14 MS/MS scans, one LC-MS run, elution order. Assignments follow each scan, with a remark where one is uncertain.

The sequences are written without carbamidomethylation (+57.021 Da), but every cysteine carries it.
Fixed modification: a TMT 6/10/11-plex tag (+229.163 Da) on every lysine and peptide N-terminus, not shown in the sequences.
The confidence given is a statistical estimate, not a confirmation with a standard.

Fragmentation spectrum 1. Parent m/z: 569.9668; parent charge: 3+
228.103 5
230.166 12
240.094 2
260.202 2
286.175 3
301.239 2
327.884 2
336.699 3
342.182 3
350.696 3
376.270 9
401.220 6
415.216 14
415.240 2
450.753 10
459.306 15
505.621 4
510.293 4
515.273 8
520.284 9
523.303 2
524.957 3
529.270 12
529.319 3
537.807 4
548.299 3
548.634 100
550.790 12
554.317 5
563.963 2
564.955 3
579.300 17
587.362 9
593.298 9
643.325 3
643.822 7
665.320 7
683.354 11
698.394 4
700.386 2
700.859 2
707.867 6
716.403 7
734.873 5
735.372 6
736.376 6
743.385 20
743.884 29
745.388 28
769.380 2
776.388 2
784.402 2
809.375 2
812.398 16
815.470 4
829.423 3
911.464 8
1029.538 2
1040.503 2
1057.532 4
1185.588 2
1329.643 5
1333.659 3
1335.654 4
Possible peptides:
1. GQREEVEQM[Oxidation]K [99%]
Elemental formula: C65[13C]8H124N18[15N]2O24S
Theoretical neutral mass: 1706.9027 Da
Share of listed intensity explained: 52%
Species: Mus musculus
Stretches of unproven order: G1-Q2, V6-E7
Interpreted peaks: 230.17 tag ion, 286.18 b3++, 342.18 b4-NH3++, 350.70 b4++, 376.27 y1, 415.22 b5++, 415.24 b2, 459.31 y2-CH4SO, 523.30 y2, 529.27 b7++, 548.63 prec-CH4SO+++, 554.32 b3-NH3, 563.96 prec-H2O+++, 587.36 y3-CH4SO, 593.30 b8++, 683.35 b4-NH3, 700.39 b4, 716.40 y4-CH4SO, 812.40 b5-NH3, 815.47 y5-CH4SO, 829.42 b5, 911.46 b6-NH3, 1029.54 a7, 1040.50 b7-NH3, 1057.53 b7, 1185.59 b8

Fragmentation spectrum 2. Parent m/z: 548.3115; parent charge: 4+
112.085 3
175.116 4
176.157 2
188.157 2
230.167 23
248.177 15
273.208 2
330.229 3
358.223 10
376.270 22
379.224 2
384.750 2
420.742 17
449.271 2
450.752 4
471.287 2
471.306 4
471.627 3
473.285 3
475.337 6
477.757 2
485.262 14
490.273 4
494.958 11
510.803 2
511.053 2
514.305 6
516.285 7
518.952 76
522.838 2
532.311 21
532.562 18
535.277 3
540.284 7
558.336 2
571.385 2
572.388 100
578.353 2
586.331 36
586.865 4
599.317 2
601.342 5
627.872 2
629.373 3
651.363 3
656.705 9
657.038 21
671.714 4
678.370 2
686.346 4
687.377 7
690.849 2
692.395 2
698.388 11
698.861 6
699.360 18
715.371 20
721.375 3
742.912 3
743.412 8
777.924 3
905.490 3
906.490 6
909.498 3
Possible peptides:
1. QLDEM[Oxidation]RQKDPVK [99%]
Elemental formula: C86[13C]12H167N22[15N]3O28S
Theoretical neutral mass: 2189.2447 Da
Share of listed intensity explained: 52%
Species: Mus musculus
Stretches of unproven order: M5-R6, K8-D9
Interpreted peaks: 112.09 imm R-NH3, 230.17 tag ion, 330.23 a1, 358.22 b1, 376.27 y1, 471.31 b2, 475.34 y2, 522.84 y5++, 532.31 prec-CH4SO++++, 532.56 prec-CH4SO++++ iso1, 540.28 b9+++, 558.34 a3, 572.39 y3, 578.35 y6-NH3++, 586.33 b3, 586.87 y6++, 601.34 int QKD, 687.38 a4, 698.39 int QKDP, 715.37 b4, 743.41 b8-H2O++

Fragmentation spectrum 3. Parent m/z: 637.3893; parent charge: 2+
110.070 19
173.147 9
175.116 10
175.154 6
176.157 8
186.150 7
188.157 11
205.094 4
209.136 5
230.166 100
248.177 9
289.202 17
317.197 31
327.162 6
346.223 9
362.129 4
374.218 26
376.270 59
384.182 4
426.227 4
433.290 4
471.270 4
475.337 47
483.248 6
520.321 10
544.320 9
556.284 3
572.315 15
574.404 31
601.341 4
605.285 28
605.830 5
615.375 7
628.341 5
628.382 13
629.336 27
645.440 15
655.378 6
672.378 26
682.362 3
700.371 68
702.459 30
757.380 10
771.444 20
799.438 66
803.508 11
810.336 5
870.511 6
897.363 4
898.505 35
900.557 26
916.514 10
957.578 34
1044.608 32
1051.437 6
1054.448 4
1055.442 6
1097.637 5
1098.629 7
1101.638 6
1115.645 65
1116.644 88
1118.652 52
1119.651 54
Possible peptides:
1. SGPTGAVVK [99%]
Elemental formula: C51[13C]8H102N12[15N]2O16
Theoretical neutral mass: 1272.7807 Da
Share of listed intensity explained: 59%
Species: Mus musculus
Stretches of unproven order: none
Interpreted peaks: 230.17 tag ion, 289.20 a1, 317.20 b1, 327.16 int PTGA, 346.22 a2, 374.22 b2, 376.27 y1, 426.23 int PTGAV, 471.27 b3, 475.34 y2, 544.32 a4, 572.32 b4, 574.40 y3, 601.34 a5, 628.38 prec-H2O++, 629.34 b5, 645.44 y4, 672.38 a6, 682.36 b6-H2O, 700.37 b6, 702.46 y5, 771.44 a7, 799.44 b7, 803.51 y6, 870.51 a8, 898.51 b8, 900.56 y7, 957.58 y8

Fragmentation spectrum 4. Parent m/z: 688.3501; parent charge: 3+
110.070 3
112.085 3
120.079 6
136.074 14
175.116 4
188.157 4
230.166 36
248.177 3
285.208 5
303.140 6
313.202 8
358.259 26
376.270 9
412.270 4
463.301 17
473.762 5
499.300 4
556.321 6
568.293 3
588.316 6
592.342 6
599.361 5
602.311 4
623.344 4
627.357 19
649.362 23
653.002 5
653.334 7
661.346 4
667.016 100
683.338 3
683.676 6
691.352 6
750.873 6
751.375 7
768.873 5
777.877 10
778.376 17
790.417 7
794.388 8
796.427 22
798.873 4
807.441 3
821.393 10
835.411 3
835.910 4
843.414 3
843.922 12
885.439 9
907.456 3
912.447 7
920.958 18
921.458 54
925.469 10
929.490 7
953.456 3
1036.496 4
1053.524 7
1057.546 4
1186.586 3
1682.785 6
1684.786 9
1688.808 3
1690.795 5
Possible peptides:
1. M[Oxidation]VSGAYRQEFGESK [99%]
Elemental formula: C84[13C]8H145N21[15N]2O28S
Theoretical neutral mass: 2062.0559 Da
Share of listed intensity explained: 59%
Species: Mus musculus
Stretches of unproven order: G4-A5, Y6-R7
Interpreted peaks: 112.09 imm R-NH3, 120.08 imm F, 136.07 imm Y, 230.17 tag ion, 358.26 y1-H2O, 376.27 y1, 412.27 b2-CH4SO, 463.30 y2, 499.30 b3-CH4SO, 556.32 b4-CH4SO, 592.34 y3, 602.31 b4-H2O, 627.36 b5-CH4SO, 649.36 y4, 667.02 prec-CH4SO+++, 691.35 b5, 750.87 y11++, 751.38 y11++ iso1, 790.42 b6-CH4SO, 794.39 y12++, 796.43 y5, 835.41 y13-NH3++, 835.91 y13-NH3++ iso1, 843.92 y13++, 907.46 y6-H2O, 925.47 y6, 1036.50 y7-NH3, 1053.52 y7

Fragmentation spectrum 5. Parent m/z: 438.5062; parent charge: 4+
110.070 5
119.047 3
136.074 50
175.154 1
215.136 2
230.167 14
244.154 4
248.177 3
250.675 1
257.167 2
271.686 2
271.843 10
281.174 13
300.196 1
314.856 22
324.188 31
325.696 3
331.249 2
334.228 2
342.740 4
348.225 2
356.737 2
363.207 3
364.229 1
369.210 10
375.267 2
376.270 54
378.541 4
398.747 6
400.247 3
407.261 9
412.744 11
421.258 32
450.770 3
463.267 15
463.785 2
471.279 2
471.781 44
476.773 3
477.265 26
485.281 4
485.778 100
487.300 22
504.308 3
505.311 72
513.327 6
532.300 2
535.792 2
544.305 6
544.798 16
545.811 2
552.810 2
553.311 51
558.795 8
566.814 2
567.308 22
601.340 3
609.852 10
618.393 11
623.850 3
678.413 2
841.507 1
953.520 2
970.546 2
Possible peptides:
1. RRGLEEYLEK [99%]
Elemental formula: C72[13C]8H133N19[15N]2O22
Theoretical neutral mass: 1750.0143 Da
Share of listed intensity explained: 65%
Species: Mus musculus
Stretches of unproven order: R1-R2
Interpreted peaks: 136.07 imm Y, 230.17 tag ion, 244.15 y2-H2O++, 271.69 b2++, 281.17 b5+++, 300.20 b3++, 324.19 b6+++, 348.23 b4-NH3++, 356.74 b4++, 376.27 y1, 378.54 b7+++, 412.74 b5-NH3++, 421.26 b5++, 476.77 b6-H2O++, 477.27 b6-NH3++, 485.78 b6++, 487.30 y2-H2O, 505.31 y2, 558.80 b7-NH3++, 567.31 b7++, 618.39 y3, 623.85 b8++, 841.51 b5, 953.52 b6-NH3, 970.55 b6

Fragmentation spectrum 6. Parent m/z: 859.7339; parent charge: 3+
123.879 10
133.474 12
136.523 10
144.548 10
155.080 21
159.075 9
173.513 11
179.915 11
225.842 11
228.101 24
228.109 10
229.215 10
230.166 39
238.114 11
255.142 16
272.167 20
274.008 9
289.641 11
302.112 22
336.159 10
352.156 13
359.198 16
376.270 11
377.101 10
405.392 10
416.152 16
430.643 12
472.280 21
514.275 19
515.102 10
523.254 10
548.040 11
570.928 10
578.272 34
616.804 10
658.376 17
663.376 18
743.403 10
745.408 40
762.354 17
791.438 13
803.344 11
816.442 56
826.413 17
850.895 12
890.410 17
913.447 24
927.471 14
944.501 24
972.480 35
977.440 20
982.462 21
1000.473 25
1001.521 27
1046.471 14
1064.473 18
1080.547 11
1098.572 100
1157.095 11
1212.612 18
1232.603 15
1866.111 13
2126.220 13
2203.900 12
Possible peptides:
1. M[Oxidation]NSPSQSSPGM[Oxidation]NPGQASSVLSPR [99%]
Elemental formula: C101[13C]4H174N31[15N]O39S2
Theoretical neutral mass: 2576.2162 Da
Share of listed intensity explained: 58%
Species: Mus musculus
Stretches of unproven order: M1-S3, P4-S5, P9-M11, S18-V19, P22-R23
Interpreted peaks: 155.08 int PG, 159.08 int AS, 230.17 tag ion, 255.14 y2-NH3, 272.17 y2, 302.11 int PGM[Oxidation], 359.20 y3, 416.15 int PGM[Oxidation]N, 472.28 y4, 514.28 b3-CH4SO, 578.27 b3, 658.38 y6, 745.41 y7, 762.35 b5, 816.44 y8, 826.41 b6-CH4SO, 890.41 b6, 913.45 b7-CH4SO, 927.47 y9-NH3, 944.50 y9, 977.44 b7, 1000.47 b8-CH4SO, 1001.52 y10, 1064.47 b8, 1098.57 y11, 1212.61 y12

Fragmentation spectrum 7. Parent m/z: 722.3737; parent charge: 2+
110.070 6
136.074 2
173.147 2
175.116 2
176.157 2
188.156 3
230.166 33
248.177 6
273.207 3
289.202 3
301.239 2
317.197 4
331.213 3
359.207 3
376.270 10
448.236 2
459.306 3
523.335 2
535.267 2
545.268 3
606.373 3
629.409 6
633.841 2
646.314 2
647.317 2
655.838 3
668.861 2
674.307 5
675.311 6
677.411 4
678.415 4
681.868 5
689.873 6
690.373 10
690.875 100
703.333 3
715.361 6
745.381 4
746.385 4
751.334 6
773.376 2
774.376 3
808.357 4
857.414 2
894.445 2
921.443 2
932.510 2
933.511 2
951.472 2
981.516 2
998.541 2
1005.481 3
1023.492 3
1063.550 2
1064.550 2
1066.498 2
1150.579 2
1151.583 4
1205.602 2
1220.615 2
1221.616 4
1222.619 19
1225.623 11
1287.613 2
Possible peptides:
1. SMSTDGLM[Oxidation]K [90%]
Elemental formula: C54[13C]8H108N12[15N]2O20S2
Theoretical neutral mass: 1442.7515 Da
Share of listed intensity explained: 26%
Species: Mus musculus
Stretches of unproven order: T4-D5
Interpreted peaks: 230.17 tag ion, 289.20 a1, 317.20 b1, 376.27 y1, 448.24 b2, 459.31 y2-CH4SO, 535.27 b3, 629.41 y4-CH4SO, 690.37 prec-CH4SO++, 751.33 b5, 808.36 b6, 921.44 b7, 932.51 y7-CH4SO, 933.51 y7-CH4SO iso1, 1063.55 y8-CH4SO, 1064.55 y8-CH4SO iso1

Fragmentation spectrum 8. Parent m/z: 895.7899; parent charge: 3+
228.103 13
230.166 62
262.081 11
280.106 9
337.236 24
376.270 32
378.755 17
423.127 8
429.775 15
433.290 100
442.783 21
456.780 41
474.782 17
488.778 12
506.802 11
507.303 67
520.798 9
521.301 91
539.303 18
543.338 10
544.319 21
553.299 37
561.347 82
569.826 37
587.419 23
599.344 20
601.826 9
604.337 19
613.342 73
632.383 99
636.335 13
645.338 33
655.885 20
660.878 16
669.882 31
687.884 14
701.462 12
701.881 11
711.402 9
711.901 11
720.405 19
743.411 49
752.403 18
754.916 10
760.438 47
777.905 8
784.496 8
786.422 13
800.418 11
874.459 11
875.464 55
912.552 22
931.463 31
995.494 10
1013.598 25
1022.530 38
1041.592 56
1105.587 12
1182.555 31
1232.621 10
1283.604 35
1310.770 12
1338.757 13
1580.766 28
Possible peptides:
1. KNM[Oxidation]QEPSLTCFDQAQGK [99%]
Elemental formula: C106[13C]12H192N27[15N]3O36S2
Theoretical neutral mass: 2684.3871 Da
Share of listed intensity explained: 57%
Species: Mus musculus
Stretches of unproven order: M3-Q4
Interpreted peaks: 230.17 tag ion, 262.08 int NM[Oxidation], 376.27 y1, 423.13 int CFD, 433.29 y2, 488.78 b4++, 543.34 y3-H2O, 544.32 y3-NH3, 553.30 b5++, 561.35 y3, 587.42 b1, 601.83 b6++, 632.38 y4, 636.34 b7-H2O++, 645.34 b7++, 701.46 b2, 701.88 b8++, 743.41 y5-NH3, 752.40 b9++, 760.44 y5, 784.50 b3-CH4SO, 874.46 prec-CH4SO+++, 875.46 y6, 912.55 b4-CH4SO, 1022.53 y7, 1041.59 b5-CH4SO, 1105.59 b5, 1182.56 y8, 1283.60 y9, 1338.76 b8-CH4SO, 1580.77 y12

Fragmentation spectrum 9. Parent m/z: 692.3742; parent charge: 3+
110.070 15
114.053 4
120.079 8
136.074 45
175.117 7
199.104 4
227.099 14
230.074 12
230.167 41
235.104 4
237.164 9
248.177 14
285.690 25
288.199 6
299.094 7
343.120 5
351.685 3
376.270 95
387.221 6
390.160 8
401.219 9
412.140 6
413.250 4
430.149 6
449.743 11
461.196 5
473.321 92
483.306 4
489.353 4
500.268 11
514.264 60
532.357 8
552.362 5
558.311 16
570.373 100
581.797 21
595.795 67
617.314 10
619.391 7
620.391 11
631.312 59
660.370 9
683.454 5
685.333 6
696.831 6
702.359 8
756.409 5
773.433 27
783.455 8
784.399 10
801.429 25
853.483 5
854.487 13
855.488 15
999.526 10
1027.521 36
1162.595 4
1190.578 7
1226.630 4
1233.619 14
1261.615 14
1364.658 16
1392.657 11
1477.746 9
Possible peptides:
1. RGDGSVPEYAMIPPK [99%]
Elemental formula: C87[13C]8H153N21[15N]2O26S
Theoretical neutral mass: 2074.1287 Da
Share of listed intensity explained: 79%
Stretches of unproven order: R1-D3, G4-S5
Interpreted peaks: 136.07 imm Y, 199.10 int PE-CO, 227.10 int PE, 230.07 int GDG, 230.17 tag ion, 235.10 int YA, 237.16 y2++, 285.69 y3++, 351.69 b5++, 376.27 y1, 390.16 int PEY, 401.22 b6++, 449.74 b7++, 461.20 int PEYA, 473.32 y2, 514.26 b8++, 552.36 y3-H2O, 558.31 b3, 570.37 y3, 595.80 b9++, 631.31 b10++, 683.45 y4, 685.33 b5-NH3, 696.83 b11++, 702.36 b5, 773.43 a6, 784.40 b6-NH3, 801.43 b6, 999.53 a8, 1027.52 b8, 1162.60 a9, 1190.58 b9, 1233.62 a10, 1261.62 b10, 1364.66 a11, 1392.66 b11

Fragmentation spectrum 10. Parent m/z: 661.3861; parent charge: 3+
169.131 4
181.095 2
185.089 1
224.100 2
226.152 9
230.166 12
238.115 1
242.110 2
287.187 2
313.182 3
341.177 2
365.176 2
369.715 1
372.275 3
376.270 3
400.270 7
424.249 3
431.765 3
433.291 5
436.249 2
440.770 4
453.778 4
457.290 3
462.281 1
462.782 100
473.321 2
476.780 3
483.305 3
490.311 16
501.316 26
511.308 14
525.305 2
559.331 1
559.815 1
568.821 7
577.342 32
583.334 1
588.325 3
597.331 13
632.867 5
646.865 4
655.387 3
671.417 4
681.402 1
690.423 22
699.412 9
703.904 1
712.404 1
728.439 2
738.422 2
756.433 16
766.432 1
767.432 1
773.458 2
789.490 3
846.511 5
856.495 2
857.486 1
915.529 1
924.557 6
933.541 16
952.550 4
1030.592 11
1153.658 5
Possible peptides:
1. ASLLYFILNDLNK [50%]
2. anything else [50%]
Interpreted peaks: 376.27 y1, 473.32 a3, 483.31 b3-H2O, 490.31 y2, 501.32 b3, 655.39 prec-H2O+++, 924.56 b6

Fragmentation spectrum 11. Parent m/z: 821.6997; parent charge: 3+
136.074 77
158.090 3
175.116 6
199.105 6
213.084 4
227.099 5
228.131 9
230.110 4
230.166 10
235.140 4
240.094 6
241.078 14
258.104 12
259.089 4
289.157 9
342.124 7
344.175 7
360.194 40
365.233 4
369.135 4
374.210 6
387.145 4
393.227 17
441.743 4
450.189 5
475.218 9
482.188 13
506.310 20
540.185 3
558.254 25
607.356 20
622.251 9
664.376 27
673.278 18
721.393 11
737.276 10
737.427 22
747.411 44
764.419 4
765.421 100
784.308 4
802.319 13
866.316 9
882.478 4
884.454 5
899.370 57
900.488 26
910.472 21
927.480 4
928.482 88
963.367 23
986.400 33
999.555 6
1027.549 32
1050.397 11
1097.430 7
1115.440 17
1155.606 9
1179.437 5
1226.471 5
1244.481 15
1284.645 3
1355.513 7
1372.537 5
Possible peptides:
1. YLTGTYVQEESPEDM[Oxidation]DAGGR [99%]
Elemental formula: C101[13C]4H160N25[15N]O40S
Theoretical neutral mass: 2462.1110 Da
Share of listed intensity explained: 92%
Species: Mus musculus
Stretches of unproven order: none
Interpreted peaks: 136.07 imm Y, 158.09 y1-NH3, 175.12 y1, 199.11 int PE-CO, 227.10 int PE, 228.13 int VQ, 230.11 int QE-CO, 230.17 tag ion, 240.09 int QE-H2O, 241.08 int EE-H2O, 258.10 int QE, 259.09 int EE, 289.16 y3, 342.12 int PED, 360.19 y4, 365.23 a1, 369.14 int QEE-H2O, 387.15 int QEE, 393.23 b1, 450.19 y9-CH4SO++, 475.22 y5, 482.19 y9++, 506.31 b2, 558.25 y6-CH4SO, 607.36 b3, 622.25 y6, 664.38 b4, 673.28 y7-CH4SO, 737.28 y7, 737.43 a5, 747.41 b5-H2O, 765.42 b5, 802.32 y8-CH4SO, 866.32 y8, 899.37 y9-CH4SO, 900.49 a6, 910.47 b6-H2O, 928.48 b6, 963.37 y9, 986.40 y10-CH4SO, 999.56 a7, 1027.55 b7, 1050.40 y10, 1115.44 y11-CH4SO, 1155.61 b8, 1179.44 y11, 1244.48 y12-CH4SO, 1284.65 b9, 1372.54 y13-CH4SO

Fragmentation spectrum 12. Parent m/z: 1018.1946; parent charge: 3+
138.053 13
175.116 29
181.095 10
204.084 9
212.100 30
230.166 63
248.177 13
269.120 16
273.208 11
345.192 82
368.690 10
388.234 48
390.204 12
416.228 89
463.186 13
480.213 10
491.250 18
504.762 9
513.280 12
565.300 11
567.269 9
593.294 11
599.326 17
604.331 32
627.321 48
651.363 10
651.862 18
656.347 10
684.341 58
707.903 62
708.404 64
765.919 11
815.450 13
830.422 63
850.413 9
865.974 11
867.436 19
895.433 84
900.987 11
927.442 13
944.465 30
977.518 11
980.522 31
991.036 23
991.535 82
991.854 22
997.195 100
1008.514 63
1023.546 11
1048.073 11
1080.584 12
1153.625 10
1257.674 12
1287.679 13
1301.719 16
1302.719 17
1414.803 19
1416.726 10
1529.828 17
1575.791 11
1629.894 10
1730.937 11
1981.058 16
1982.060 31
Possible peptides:
1. DAPNGPNLPM[Oxidation]ATVDIKNPEITTNR [99%]
Elemental formula: C125[13C]8H220N34[15N]2O43S
Theoretical neutral mass: 3051.6065 Da
Share of listed intensity explained: 69%
Species: Mus musculus
Stretches of unproven order: P6-N7, P9-M10, A11-V13, P18-E19, T22-N23
Interpreted peaks: 175.12 y1, 212.10 int PN, 230.17 tag ion, 269.12 int PNG, 345.19 b1, 388.23 a2, 390.20 y3, 416.23 b2, 480.21 int PNGPN, 491.25 y4, 513.28 b3, 593.29 int PNGPNL, 599.33 a4, 604.33 y5, 627.32 b4, 651.36 y9++, 656.35 a5, 684.34 b5, 707.90 y10++, 708.40 y10++ iso1, 830.42 y7, 867.44 a7, 895.43 b7, 900.99 y14++, 927.44 y8-NH3, 944.47 y8, 980.52 a8, 1008.51 b8, 1301.72 y9, 1302.72 y9 iso1, 1414.80 y10, 1529.83 y11, 1981.06 y16-CH4SO, 1982.06 y16-CH4SO iso1

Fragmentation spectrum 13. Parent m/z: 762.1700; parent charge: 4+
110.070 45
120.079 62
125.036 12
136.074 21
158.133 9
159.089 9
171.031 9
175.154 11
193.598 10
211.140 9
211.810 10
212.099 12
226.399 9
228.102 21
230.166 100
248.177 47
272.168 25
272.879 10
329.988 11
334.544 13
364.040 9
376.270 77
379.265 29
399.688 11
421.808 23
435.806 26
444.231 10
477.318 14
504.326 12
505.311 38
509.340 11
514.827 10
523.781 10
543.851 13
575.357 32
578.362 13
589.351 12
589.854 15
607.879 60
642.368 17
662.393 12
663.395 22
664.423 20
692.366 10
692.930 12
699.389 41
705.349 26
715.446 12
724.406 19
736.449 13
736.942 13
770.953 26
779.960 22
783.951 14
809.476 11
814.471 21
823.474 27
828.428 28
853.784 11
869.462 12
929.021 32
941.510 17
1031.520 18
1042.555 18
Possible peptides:
1. TIKVWQLGSSSPNFTLEGHEK [99%]
Elemental formula: C130[13C]12H224N31[15N]3O39
Theoretical neutral mass: 3044.6904 Da
Share of listed intensity explained: 52%
Species: Mus musculus
Stretches of unproven order: T1-W5, P12-N13
Interpreted peaks: 110.07 imm H, 120.08 imm F, 159.09 imm W, 212.10 int PN, 230.17 tag ion, 376.27 y1, 505.31 y2, 543.85 b5++, 607.88 b6++, 642.37 y3, 664.42 b7++, 692.93 b8++, 699.39 y4, 736.45 b9++, 770.95 b10-H2O++, 779.96 b10++, 814.47 b11-H2O++, 823.47 b11++, 828.43 y5, 929.02 b13++, 941.51 y6, 1042.56 y7

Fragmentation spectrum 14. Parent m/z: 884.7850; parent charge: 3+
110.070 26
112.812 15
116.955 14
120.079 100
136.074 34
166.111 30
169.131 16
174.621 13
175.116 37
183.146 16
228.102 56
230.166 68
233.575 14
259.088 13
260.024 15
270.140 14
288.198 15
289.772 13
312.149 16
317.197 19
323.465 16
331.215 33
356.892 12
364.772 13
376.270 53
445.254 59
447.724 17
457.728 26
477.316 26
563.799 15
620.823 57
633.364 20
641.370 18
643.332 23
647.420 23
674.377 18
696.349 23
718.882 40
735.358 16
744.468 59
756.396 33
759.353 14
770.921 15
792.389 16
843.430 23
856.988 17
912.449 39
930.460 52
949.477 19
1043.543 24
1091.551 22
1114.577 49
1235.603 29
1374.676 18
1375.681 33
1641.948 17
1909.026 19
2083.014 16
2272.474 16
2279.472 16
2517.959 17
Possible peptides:
1. SQPVDSSLAFPWTFPFGIDRR [99%]
Elemental formula: C121[13C]4H183N30[15N]O33
Theoretical neutral mass: 2651.3699 Da
Share of listed intensity explained: 41%
Species: Mus musculus
Stretches of unproven order: P3-V4, P11-D19
Interpreted peaks: 120.08 imm F, 166.11 y2++, 175.12 y1, 230.17 tag ion, 312.15 int PVD, 317.20 b1, 331.22 y2, 445.25 b2, 641.37 b4, 696.35 y11++, 756.40 b5, 843.43 b6, 912.45 b7-H2O, 930.46 b7, 1043.54 b8, 1091.55 y9-NH3, 1114.58 b9, 1374.68 y11-NH3

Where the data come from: Taxon: Mus musculus. The sample: run type: fraction series; material: striatum; mixed conditions: vehicle + L-dopa and sitagliptin + L-dopa; fraction: fraction 01. Digest: trypsin. MS/MS on Orbitrap Exploris 240, fragmentation by HCD.